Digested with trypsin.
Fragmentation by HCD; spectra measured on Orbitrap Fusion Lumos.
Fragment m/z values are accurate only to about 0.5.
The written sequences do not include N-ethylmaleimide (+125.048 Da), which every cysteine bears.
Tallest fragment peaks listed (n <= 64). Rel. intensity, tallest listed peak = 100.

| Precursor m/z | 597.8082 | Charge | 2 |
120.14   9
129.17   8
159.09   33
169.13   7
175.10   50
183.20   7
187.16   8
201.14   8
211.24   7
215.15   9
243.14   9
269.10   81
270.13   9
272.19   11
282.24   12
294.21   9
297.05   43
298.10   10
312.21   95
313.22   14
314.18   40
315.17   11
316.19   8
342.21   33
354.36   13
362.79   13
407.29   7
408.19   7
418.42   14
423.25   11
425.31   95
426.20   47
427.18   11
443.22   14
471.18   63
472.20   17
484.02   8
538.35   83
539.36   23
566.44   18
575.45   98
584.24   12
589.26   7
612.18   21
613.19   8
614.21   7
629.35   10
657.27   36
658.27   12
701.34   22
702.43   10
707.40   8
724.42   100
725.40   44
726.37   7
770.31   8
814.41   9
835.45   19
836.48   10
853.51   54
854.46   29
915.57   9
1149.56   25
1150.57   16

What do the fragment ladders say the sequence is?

Precursor m/z = 597.8082, charge = 2+, neutral mass = 1193.602 Da.

y series read C-terminus first; origin at water plus a proton (19.018):
y1 175.10: +156.08 = R
y2 312.21: +137.11 = H
y3 425.31: +113.10 = L/I
y4 538.35: +113.04 = L/I
y5 724.42: +186.07 = W
y6 853.51: +129.09 = E
Gap between the last y ion and the whole peptide (MH+): 341.10 = perhaps C(+125.05) + L/I (order unknown)

b-ion series, N-terminus onward, starting at 1.007 (a proton):
b2 342.21: +341.20 = perhaps C(+125.05) + L/I (order unknown)
b3 471.18: +128.97 = E
b4 657.27: +186.09 = W
b5 770.31: +113.04 = L/I
End of the b ladder to MH+ - H2O: 406.29 = an open gap

So far the sequence reads <341.20>EWLLHR, with masses in place of the unread parts. Any L could be I.

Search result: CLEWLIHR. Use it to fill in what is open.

- C[+125.0477]L: calculated 341.141, observed 341.20
Peptide mass: 1193.602 Da (calculated).

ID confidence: 0.99
Peak identities: {"imm(W)": 159.09, "y1": 175.10, "a1": 201.14, "y2-H2O": 294.21, "y2": 312.21, "a2": 314.18, "b2": 342.21, "y5^2+": 362.79, "y3-H2O": 407.29, "y3-NH3": 408.19, "y6-H2O^2+": 418.42, "y3": 425.31, "a3": 443.22, "b3": 471.18, "b3 13C": 472.20, "y7^2+": 484.02, "y4": 538.35, "y4 13C": 539.36, "b4": 657.27, "b4 13C": 658.27, "y5-NH3": 707.40, "y5": 724.42, "y5 13C": 725.40, "b5": 770.31, "y6-H2O": 835.45, "y6": 853.51, "y6 13C": 854.46}